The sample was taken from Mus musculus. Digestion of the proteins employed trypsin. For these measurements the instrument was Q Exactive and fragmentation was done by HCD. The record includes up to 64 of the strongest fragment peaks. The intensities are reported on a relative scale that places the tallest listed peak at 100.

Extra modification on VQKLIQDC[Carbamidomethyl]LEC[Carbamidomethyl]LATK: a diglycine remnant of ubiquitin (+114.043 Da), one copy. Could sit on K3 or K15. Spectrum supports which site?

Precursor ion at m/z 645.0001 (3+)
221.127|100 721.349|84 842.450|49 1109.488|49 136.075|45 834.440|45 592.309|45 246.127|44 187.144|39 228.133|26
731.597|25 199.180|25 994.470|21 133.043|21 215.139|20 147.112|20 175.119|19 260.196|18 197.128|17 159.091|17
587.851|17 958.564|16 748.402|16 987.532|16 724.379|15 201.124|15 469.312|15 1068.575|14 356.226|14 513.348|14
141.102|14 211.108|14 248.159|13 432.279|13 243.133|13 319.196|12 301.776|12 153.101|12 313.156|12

The peptide is VQK[GG]LIQDC[Carbamidomethyl]LEC[Carbamidomethyl]LATK, with the modification on K3. Fits K3, not K15: y6 at 721.349, y7 at 834.440 and y9 at 1109.488.

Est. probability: 0.99
Annotation:
Imm-C(cam): 133.043
y1: 147.112
b2-NH3: 211.108
b2: 228.133
y2: 248.159
y3: 319.196
y4: 432.279
internal K[GG]LI: 469.312
y5: 592.309
y6: 721.349
y7: 834.440
y8: 994.470
y9: 1109.488